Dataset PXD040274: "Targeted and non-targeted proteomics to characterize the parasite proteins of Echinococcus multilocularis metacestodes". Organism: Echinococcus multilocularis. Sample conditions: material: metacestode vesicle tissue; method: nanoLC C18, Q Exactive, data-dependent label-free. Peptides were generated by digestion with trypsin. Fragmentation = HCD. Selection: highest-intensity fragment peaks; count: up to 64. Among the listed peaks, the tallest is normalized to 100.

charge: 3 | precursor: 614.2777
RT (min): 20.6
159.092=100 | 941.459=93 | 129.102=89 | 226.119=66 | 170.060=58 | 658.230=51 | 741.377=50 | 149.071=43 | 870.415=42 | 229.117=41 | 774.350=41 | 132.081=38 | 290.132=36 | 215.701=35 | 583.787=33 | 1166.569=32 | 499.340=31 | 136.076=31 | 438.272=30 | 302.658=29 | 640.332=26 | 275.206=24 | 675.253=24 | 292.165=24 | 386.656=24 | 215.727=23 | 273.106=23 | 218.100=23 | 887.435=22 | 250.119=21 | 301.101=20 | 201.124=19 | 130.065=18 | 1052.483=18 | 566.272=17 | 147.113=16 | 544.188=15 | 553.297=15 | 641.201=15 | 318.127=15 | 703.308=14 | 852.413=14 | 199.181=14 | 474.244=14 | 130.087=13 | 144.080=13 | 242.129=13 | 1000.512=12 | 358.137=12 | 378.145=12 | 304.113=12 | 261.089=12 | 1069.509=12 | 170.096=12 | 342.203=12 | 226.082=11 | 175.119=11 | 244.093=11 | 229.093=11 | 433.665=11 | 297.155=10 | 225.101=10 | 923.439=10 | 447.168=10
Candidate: WMENNPQAETSDYKK
Certainty: near certain
Modifications: none
Calculated mass: 1839.8098 Da
Precursor error: +0.8 ppm
Cleavages seen: 12 of 14
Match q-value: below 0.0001
Peak labels:
159.092=100 imm W | 941.459=93 y8 | 129.102=89 y1-H2O | 226.119=66 internal PQ | 170.060=58 ? | 658.230=51 b5-NH3 | 741.377=50 y6 | 149.071=43 ? | 870.415=42 y7 | 229.117=41 ? | 774.350=41 ? | 132.081=38 ? | 290.132=36 a2 | 215.701=35 ? | 583.787=33 y10++ | 1166.569=32 y10 | 499.340=31 ? | 136.076=31 imm Y | 438.272=30 y3 | 302.658=29 ? | 640.332=26 y5 | 275.206=24 y2 | 675.253=24 b5 | 292.165=24 internal YK | 386.656=24 ? | 215.727=23 ? | 273.106=23 ? | 218.100=23 ? | 887.435=22 ? | 250.119=21 ? | 301.101=20 ? | 201.124=19 ? | 130.065=18 ? | 1052.483=18 y9-NH3 | 566.272=17 ? | 147.113=16 y1 | 544.188=15 b4-NH3 | 553.297=15 y4 | 641.201=15 ? | 318.127=15 b2 | 703.308=14 ? | 852.413=14 y7-H2O | 199.181=14 ? | 474.244=14 ? | 130.087=13 y1-NH3 | 144.080=13 ? | 242.129=13 ? | 1000.512=12 ? | 358.137=12 internal ENN | 378.145=12 ? | 304.113=12 internal TSD | 261.089=12 internal ME | 1069.509=12 y9 | 170.096=12 ? | 342.203=12 ? | 226.082=11 internal EN-H2O | 175.119=11 ? | 244.093=11 internal EN | 229.093=11 internal NN | 433.665=11 ? | 297.155=10 internal PQA | 225.101=10 ? | 923.439=10 y8-H2O | 447.168=10 b3
Looks chimeric with: VEIIANDQGNR [z=2] - y1 175.119, b2 229.117, b3 342.203, y4 474.244, y6 703.308, y7 774.350, y8 887.435, y9 1000.512